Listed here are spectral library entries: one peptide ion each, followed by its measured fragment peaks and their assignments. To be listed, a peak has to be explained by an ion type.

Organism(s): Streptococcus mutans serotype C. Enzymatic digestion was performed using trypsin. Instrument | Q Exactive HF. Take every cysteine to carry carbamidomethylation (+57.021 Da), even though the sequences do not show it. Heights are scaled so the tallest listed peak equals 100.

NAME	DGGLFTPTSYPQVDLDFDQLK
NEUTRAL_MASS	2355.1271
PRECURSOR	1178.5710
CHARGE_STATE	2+
199.109 -- 8 internal TP; 226.119 -- 6 internal PQ;
230.077 -- 36 b3; 249.124 -- 11 internal FT;
315.166 -- 22 a4; 343.162 -- 25 b4;
440.214 -- 6 internal PQVD; 573.267 -- 23 b6-H2O;
650.350 -- 24 y5; 668.326 -- 8 internal PQVDLD;
765.374 -- 9 y6; 878.458 -- 23 y7;
993.484 -- 24 y8; 1092.545 -- 10 y9;
1317.667 -- 100 y11; 1480.710 -- 18 y12;
1668.814 -- 7 y14; 1765.883 -- 62 y15
Confidence: 99%

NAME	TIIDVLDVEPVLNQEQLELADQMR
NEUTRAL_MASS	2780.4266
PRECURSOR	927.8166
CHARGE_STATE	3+
197.128 -- 35 b2-H2O; 215.103 -- 17 internal DV;
215.138 -- 71 b2; 229.118 -- 19 internal ID;
243.109 -- 19 internal NQ; 306.159 -- 17 y2;
328.187 -- 36 internal IDV; 434.217 -- 79 y3;
524.304 -- 39 b5-H2O; 542.319 -- 32 b5;
549.244 -- 59 y4; 620.281 -- 77 y5;
681.354 -- 15 internal PVLNQE; 733.364 -- 79 y6;
770.428 -- 20 b7; 862.408 -- 100 y7;
975.491 -- 66 y8; 998.536 -- 14 b9;
1086.530 -- 24 y9-NH3; 1103.550 -- 61 y9;
1232.593 -- 57 y10; 1360.650 -- 20 y11;
1474.698 -- 40 y12
Confidence: 99%

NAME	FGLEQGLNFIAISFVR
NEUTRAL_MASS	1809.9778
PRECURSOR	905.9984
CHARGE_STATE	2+
143.118 -- 7 internal GL-CO; 171.113 -- 12 internal GL;
175.119 -- 20 y1; 201.123 -- 4 internal IS;
205.096 -- 24 b2; 240.097 -- 12 internal EQ-H2O;
243.133 -- 14 internal LE; 258.108 -- 8 internal EQ;
299.173 -- 4 internal QGL; 300.157 -- 10 internal GLE;
318.180 -- 22 b3; 375.205 -- 4 internal LNF;
419.229 -- 9 a4; 421.257 -- 8 y3;
429.213 -- 8 b4-H2O; 447.223 -- 14 b4;
508.288 -- 50 y4; 621.369 -- 19 y5;
692.408 -- 66 y6; 805.493 -- 44 y7;
952.560 -- 46 y8; 1049.572 -- 13 y9-NH3;
1066.601 -- 74 y9; 1179.685 -- 27 y10;
1236.709 -- 100 y11; 1347.743 -- 18 y12-NH3;
1364.767 -- 47 y12; 1493.809 -- 15 y13
Confidence: 99%

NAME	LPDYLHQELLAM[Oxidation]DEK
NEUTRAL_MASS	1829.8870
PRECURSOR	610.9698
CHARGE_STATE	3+
129.102 -- 100 y1-H2O; 130.086 -- 33 y1-NH3;
136.075 -- 50 Y immonium; 147.113 -- 52 y1;
183.149 -- 40 a2; 213.087 -- 96 internal PD;
258.144 -- 87 y2-H2O; 276.155 -- 93 y2;
376.150 -- 84 internal PDY; 391.182 -- 30 y3;
498.742 -- 34 b8(2+); 538.220 -- 32 y4;
545.255 -- 48 y5-CH4SO; 609.253 -- 68 y5;
615.294 -- 43 y10(2+); 626.292 -- 62 internal PDYLH;
658.342 -- 37 y6-CH4SO; 722.339 -- 54 y6;
753.366 -- 32 y12(2+); 810.874 -- 41 y13(2+);
835.420 -- 36 y7; 859.402 -- 43 y14(2+);
964.465 -- 53 y8; 996.476 -- 49 b8;
1028.517 -- 33 y9-CH4SO; 1092.517 -- 40 y9;
1229.569 -- 31 y10
Confidence: 99%

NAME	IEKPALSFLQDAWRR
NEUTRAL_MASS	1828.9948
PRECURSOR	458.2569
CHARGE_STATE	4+
175.119 -- 62 y1; 215.140 -- 28 a2;
294.671 -- 39 y4(2+); 416.217 -- 25 y6(2+);
472.757 -- 42 y7(2+); 546.288 -- 44 y8(2+);
589.806 -- 81 y9(2+); 646.347 -- 28 y10(2+);
681.866 -- 24 y11(2+); 682.368 -- 33 y11(2+) iso1;
730.393 -- 100 y12(2+)
Confidence: 99%